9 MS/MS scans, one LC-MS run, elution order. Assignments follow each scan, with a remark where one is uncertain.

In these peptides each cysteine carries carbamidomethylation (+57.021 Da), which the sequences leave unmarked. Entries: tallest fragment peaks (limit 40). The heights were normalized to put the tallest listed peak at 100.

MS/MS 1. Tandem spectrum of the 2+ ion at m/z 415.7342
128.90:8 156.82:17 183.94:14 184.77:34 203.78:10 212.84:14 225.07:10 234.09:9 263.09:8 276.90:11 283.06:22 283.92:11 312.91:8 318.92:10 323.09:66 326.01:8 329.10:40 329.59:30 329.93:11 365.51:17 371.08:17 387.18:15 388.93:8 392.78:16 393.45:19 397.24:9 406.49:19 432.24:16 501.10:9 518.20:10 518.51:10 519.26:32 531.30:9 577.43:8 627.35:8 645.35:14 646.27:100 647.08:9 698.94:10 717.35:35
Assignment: IADVLDGK (very strong, 99%)
Modified residues: none; Chemical formula: C36H63N9O13; Mass error: -0.8 ppm; Intensity explained: 30%; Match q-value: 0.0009
Marked peaks:
318.92	y3 +DGK
432.24	y4 +L
531.30	y5 +V
646.27	y6 +D
717.35	y7 +A
184.77	b2 +IA
627.35	b6
647.08	y6 iso1

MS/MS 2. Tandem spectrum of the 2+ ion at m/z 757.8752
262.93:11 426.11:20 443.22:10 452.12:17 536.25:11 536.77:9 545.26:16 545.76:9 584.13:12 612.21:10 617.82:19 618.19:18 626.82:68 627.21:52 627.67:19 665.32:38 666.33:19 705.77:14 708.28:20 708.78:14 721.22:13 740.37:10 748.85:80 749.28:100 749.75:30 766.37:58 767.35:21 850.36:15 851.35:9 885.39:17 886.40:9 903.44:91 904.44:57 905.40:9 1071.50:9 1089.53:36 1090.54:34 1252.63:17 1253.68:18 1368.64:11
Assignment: VYYWHTGYAGGIK (very strong, 99%)
Modified residues: none; Chemical formula: C74H99N17O18; Mass error: +0.3 ppm; Intensity explained: 73%; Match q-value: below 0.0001
Marked peaks:
665.32	y7
766.37	y8 +T
903.44	y9 +H
452.12	y9^2+
1089.53	y10 +W
545.26	y10^2+
1252.63	y11 +Y
626.82	y11^2+
708.28	y12^2+ +Y
426.11	b3 +VYY
612.21	b4 +W
749.28	b5 +H
850.36	b6 +T
1368.64	b12
885.39	y9-H2O
443.22	y9-H2O^2+
1071.50	y10-H2O
617.82	y11-H2O^2+
721.22	a5
748.85	p-H2O^2+
666.33	y7 iso1
767.35	y8 iso1
851.35	b6 iso1
904.44	y9 iso1

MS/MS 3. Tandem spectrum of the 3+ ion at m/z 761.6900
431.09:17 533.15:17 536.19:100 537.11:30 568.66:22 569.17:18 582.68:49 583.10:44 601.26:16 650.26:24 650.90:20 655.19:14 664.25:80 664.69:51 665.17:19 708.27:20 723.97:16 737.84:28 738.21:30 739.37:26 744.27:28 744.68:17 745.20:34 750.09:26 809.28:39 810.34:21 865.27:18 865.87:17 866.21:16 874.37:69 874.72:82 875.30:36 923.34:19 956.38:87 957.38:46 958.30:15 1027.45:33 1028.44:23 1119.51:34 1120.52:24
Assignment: NPARPQFTDHYFTGDYPTR (very strong, 99%)
Modified residues: none; Chemical formula: C103H143N29O31; Mass error: -1.0 ppm; Intensity explained: 51%; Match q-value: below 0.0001
Marked peaks:
708.27	y6
809.28	y7 +T
956.38	y8 +F
1119.51	y9 +Y
923.34	y15^2+
723.97	y18^3+ +PAR
1027.45	b9
582.68	b10^2+ +H
664.69	b11^2+ +Y
738.21	b12^2+ +F
655.19	b11-H2O^2+
536.19	y4 or b5
865.27	b15-H2O^2+ or y14-H2O^2+
874.37	y14^2+ or b15^2+
957.38	y8 iso1
1028.44	b9 iso1
1120.52	y9 iso1

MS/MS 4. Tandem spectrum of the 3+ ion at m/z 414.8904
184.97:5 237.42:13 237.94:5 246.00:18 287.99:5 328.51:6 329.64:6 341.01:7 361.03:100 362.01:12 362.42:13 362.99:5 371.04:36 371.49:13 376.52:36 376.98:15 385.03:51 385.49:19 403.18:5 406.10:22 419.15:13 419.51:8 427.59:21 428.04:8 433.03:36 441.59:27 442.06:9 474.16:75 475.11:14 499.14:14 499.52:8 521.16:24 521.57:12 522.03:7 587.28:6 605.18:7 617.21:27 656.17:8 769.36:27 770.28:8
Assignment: ASHVFNLLDAR (strong, 90%)
Modified residues: none; Chemical formula: C55H87N17O16; Mass error: -1.8 ppm; Intensity explained: 50%; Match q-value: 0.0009
Marked peaks:
246.00	y2 +AR
361.03	y3 +D
474.16	y4 +L
587.28	y5 +L
362.42	y9^3+
656.17	b6
328.51	b6^2+
769.36	b7 +L
385.03	b7^2+
441.59	b8^2+ +L
499.14	b9^2+ +D
362.01	y3 iso1
475.11	y4 iso1
770.28	b7 iso1

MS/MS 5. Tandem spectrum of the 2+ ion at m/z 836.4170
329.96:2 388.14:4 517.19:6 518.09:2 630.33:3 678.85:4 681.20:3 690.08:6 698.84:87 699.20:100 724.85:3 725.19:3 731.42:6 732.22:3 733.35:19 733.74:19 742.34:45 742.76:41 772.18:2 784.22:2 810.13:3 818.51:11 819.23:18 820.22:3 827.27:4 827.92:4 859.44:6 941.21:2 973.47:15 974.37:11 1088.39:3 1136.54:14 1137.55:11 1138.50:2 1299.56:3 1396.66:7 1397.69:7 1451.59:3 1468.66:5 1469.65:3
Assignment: STSPYYNQTLEALGK (weak, 50%); or STSPYYNQTLEAIGK (weak, 50%)
Marked peaks, taking the likeliest candidate:
388.14	y4
517.19	y5 +E
630.33	y6 +L
731.42	y7 +T
859.44	y8 +Q
973.47	y9 +N
1136.54	y10 +Y
1299.56	y11 +Y
1396.66	y12 +P
698.84	y12^2+
742.34	y13^2+ +S
699.20	b6
941.21	b8 +NQ
1468.66	b13
733.35	y13-H2O^2+
681.20	b6-H2O
1451.59	b13-NH3
827.27	p-H2O^2+
732.22	y7 iso1
974.37	y9 iso1
1137.55	y10 iso1
1397.69	y12 iso1
1469.65	b13 iso1

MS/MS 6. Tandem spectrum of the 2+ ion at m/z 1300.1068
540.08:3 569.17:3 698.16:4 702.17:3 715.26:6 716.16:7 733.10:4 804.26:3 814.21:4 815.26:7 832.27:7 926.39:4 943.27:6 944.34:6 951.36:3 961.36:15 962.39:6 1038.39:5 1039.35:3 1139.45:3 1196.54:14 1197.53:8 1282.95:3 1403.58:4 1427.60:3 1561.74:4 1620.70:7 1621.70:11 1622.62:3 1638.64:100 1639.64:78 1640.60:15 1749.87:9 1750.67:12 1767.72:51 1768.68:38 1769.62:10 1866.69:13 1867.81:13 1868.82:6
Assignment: SAAELNFVEPDETGTSFEENATIK (strong, 90%)
Modified residues: none; Chemical formula: C112H171N27O44; Mass error: +0.7 ppm; Intensity explained: 85%; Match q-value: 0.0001
Marked peaks:
951.36	y8
1038.39	y9 +S
1139.45	y10 +T
1196.54	y11 +G
1638.64	y15
1767.72	y16 +E
1866.69	y17 +V
832.27	b8
961.36	b9 +E
1403.58	b13
1561.74	b15 +GT
1621.70	y15-NH3
1750.67	y16-NH3
569.17	b6-NH3
715.26	b7-H2O
716.16	b7-NH3
814.21	b8-H2O
815.26	b8-NH3
943.27	b9-H2O
944.34	b9-NH3
962.39	b9 iso1
1039.35	y9 iso1
1197.53	y11 iso1
1622.62	y15-NH3 iso1
1639.64	y15 iso1
1768.68	y16 iso1
1867.81	y17 iso1

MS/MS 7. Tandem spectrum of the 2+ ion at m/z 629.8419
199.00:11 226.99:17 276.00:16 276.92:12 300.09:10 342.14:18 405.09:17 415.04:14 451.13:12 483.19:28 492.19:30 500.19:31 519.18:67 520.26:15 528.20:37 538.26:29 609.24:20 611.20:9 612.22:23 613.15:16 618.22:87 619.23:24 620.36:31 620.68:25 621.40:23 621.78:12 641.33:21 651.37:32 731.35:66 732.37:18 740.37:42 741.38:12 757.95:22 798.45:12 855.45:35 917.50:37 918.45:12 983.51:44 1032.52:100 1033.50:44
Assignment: ILDWLVNETR (very strong, 99%)
Modified residues: none; Chemical formula: C57H91N15O17; Mass error: -2.0 ppm; Intensity explained: 67%; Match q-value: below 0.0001
Marked peaks:
276.00	y2 +TR
405.09	y3 +E
519.18	y4 +N
618.22	y5 +V
731.35	y6 +L
917.50	y7 +W
1032.52	y8 +D
226.99	b2 +IL
342.14	b3 +D
528.20	b4 +W
641.33	b5 +L
740.37	b6 +V
983.51	b8 +NE
199.00	a2
500.19	a4
620.68	p-H2O^2+
520.26	y4 iso1
619.23	y5 iso1
732.37	y6 iso1
741.38	b6 iso1
918.45	y7 iso1
1033.50	y8 iso1

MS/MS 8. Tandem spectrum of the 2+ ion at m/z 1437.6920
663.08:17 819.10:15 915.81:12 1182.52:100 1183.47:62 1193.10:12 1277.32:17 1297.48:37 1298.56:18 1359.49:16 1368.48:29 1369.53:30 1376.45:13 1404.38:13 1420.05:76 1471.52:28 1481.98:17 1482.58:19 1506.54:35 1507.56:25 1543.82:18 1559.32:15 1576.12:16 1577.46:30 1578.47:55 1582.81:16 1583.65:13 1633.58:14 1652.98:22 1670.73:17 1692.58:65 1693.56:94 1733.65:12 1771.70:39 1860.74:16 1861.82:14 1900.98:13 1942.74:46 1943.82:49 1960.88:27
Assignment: IAEDDFGALGDTSTLADPAVVDDLIANR (strong, 90%)
Modified residues: none; Chemical formula: C123H196N32O47; Mass error: -8.2 ppm; Intensity explained: 55%; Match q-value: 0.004
Marked peaks:
1182.52	y11
1297.48	y12 +D
1368.48	y13 +A
1582.81	y15 +TL
1942.74	y19
819.10	b8
1506.54	b15
1577.46	b16 +A
1692.58	b17 +D
1860.74	b19 +PA
1771.70	b18-H2O
663.08	a6
1183.47	y11 iso1
1298.56	y12 iso1
1369.53	y13 iso1
1507.56	b15 iso1
1583.65	y15 iso1
1861.82	b19 iso1
1943.82	y19 iso1

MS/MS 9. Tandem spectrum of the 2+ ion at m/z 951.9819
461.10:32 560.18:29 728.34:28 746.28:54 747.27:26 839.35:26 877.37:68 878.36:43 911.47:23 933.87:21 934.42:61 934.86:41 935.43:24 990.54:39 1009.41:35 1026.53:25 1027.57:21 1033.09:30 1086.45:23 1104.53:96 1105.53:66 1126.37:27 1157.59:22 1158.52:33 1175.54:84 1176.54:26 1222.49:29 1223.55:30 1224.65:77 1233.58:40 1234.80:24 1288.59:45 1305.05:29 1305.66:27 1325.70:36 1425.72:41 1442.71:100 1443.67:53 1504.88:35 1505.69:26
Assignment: GELVDTLANLMDAVQTGR (very strong, 99%)
Modified residues: none; Chemical formula: C79H135N23O29S; Mass error: -1.3 ppm; Intensity explained: 58%; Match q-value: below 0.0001
Marked peaks:
461.10	y4
560.18	y5 +V
746.28	y7 +DA
877.37	y8 +M
990.54	y9 +L
1104.53	y10 +N
1175.54	y11 +A
1288.59	y12 +L
1504.88	y14 +DT
728.34	b7
1026.53	b10 +ANL
1157.59	b11 +M
1442.71	b14 +DAV
1086.45	y10-H2O
747.27	y7 iso1
878.36	y8 iso1
1105.53	y10 iso1
1176.54	y11 iso1
1443.67	b14 iso1
1505.69	y14 iso1

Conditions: organism=Rhizobium cf. leguminosarum. The digest was prepared with trypsin. Mass spectrometer: LTQ Orbitrap Elite. Fragmentation method: CID. MS2 resolution: low (0.5 m/z tolerance).